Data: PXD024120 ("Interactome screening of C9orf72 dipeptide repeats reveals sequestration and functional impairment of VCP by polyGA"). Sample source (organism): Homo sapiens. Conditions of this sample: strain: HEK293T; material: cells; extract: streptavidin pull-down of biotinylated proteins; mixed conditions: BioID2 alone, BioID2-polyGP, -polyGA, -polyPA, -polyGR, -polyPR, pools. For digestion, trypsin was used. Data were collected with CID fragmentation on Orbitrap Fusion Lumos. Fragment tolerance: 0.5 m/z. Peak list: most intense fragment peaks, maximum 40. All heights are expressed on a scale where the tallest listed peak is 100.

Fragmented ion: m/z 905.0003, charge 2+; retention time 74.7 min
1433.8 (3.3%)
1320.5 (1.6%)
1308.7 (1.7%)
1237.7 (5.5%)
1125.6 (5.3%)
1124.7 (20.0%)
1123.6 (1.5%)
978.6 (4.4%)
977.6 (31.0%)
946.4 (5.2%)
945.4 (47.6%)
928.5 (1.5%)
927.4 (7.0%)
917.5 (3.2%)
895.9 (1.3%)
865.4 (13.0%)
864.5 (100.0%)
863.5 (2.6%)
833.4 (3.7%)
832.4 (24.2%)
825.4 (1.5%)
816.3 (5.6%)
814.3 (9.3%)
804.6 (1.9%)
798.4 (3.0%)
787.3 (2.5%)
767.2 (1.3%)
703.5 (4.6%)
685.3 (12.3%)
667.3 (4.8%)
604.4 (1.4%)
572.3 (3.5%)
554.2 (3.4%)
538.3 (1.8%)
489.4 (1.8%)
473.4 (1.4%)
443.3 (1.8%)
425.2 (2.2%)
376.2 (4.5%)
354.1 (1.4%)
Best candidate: EELEALFLPYDLK(tmt)
Assignment confidence: 0.99
Molecular formula: C83[13C]4H134N15[15N]O25
Monoisotopic mass: 1807.9811 Da
Precursor error: +2.8 ppm
Explained intensity: 89%
Cleavages seen: 7 of 12
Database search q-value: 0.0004
Protein: RNA cytidine acetyltransferase (NAT10, Q9H0A0)
Protein positions: 811-823
Species: Homo sapiens
Ion assignments:
* 864.5 = y5
* 945.4 = b8
* 977.6 = y6
* 832.4 = b7
* 1124.7 = y7
* 865.4 = y5 M+1
* 685.3 = b6
* 814.3 = b7-H2O
* 927.4 = b8-H2O
* 1237.7 = y8
* 1125.6 = y7 M+1
* 946.4 = b8 M+1
* 667.3 = b6-H2O
* 376.2 = y1
* 978.6 = y6 M+1
* 833.4 = b7 M+1
* 572.3 = b5
* 554.2 = b5-H2O
* 1433.8 = b12
* 917.5 = a8
* 489.4 = y2
* 928.5 = b8-H2O M+1
* 604.4 = y3